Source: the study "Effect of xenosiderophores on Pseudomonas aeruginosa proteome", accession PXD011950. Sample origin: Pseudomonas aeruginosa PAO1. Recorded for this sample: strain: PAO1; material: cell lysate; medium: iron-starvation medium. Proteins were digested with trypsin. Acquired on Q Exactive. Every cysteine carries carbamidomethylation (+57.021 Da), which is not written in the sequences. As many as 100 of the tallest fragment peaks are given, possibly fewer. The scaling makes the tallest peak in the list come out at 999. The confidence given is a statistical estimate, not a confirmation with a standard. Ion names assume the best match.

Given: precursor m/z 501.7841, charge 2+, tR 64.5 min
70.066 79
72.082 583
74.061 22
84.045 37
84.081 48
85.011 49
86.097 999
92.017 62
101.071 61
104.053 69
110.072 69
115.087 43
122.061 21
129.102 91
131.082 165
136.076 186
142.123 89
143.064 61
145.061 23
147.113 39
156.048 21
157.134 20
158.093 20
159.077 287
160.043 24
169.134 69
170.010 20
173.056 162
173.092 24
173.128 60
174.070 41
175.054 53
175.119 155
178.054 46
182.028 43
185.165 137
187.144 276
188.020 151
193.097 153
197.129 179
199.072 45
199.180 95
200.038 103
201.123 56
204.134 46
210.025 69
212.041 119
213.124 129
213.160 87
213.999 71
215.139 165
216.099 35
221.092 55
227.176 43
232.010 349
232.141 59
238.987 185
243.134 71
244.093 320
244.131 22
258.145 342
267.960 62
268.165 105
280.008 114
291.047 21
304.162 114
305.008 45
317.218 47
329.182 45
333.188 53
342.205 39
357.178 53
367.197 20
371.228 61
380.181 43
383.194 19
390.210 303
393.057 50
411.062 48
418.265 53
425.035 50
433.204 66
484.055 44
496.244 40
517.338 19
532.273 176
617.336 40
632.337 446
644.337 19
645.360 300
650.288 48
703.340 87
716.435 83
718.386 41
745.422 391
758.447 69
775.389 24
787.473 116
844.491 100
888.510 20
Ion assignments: {"immonium L/I": 86.097, "immonium V": 72.082, "y6+": 632.337, "y7+": 745.422, "b3+": 258.145, "y4+": 390.210, "b2+": 159.077, "a2+": 131.082, "y1+": 175.119, "y8+": 844.491, "b4+": 371.228, "y3+": 333.188, "int LGAS": 329.182, "int VIE": 342.205, "immonium E-H2O": 84.045, "int GAS": 216.099, "y1-NH3+": 158.093}
Best match: SAVIELGASR
How sure: very high
Mods: none; Molecular formula: C42H75N13O15; Intensity explained: 38%; From protein: UDP-N-acetylmuramoyl-tripeptide--D-alanyl-D-alanine ligase (murF, Q9HVZ7); Position in protein: 160-169; Protein's organism: Pseudomonas aeruginosa; Measured neutral mass: 1001.554 Da